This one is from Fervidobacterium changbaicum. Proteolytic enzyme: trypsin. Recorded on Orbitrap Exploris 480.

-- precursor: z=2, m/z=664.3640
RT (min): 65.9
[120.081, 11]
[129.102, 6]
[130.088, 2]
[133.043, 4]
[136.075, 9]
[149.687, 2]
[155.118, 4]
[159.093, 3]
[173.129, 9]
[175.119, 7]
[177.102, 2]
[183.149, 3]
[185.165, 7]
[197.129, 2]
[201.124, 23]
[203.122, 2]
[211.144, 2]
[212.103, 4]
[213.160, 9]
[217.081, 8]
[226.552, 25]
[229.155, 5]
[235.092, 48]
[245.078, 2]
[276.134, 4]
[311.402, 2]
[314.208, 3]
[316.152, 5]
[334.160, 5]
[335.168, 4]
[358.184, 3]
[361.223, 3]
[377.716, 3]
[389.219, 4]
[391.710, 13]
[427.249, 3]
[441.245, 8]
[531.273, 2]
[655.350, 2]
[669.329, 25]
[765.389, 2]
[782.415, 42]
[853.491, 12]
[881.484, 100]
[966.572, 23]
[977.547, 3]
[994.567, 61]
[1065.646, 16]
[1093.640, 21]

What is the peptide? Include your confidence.
NSRPVDLVIVTD (confidence 99%)

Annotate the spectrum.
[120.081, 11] none
[129.102, 6] none
[130.088, 2] none
[133.043, 4] none
[136.075, 9] none
[149.687, 2] none
[155.118, 4] none
[159.093, 3] none
[173.129, 9] internal VT-28
[175.119, 7] none
[177.102, 2] none
[183.149, 3] none
[185.165, 7] internal LV-28
[197.129, 2] internal PV
[201.124, 23] internal VT
[203.122, 2] none
[211.144, 2] none
[212.103, 4] none
[213.160, 9] internal LV
[217.081, 8] y2-18
[226.552, 25] none
[229.155, 5] none
[235.092, 48] y2
[245.078, 2] none
[276.134, 4] none
[311.402, 2] none
[314.208, 3] internal IVT
[316.152, 5] y3-18
[334.160, 5] y3
[335.168, 4] b6^2+
[358.184, 3] b3
[361.223, 3] none
[377.716, 3] none
[389.219, 4] none
[391.710, 13] b7^2+
[427.249, 3] none
[441.245, 8] b8^2+
[531.273, 2] none
[655.350, 2] none
[669.329, 25] b6
[765.389, 2] b7-17
[782.415, 42] b7
[853.491, 12] a8
[881.484, 100] b8
[966.572, 23] a9
[977.547, 3] b9-17
[994.567, 61] b9
[1065.646, 16] a10
[1093.640, 21] b10

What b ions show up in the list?
b3, b6, b7, b8, b9 and b10.

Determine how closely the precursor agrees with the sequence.
Against the calculated m/z of 664.3644, the error is -0.7 ppm.

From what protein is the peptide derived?
Nitroreductase (CBS1_09875, A0ABX5QUY7), residues 41 to 52.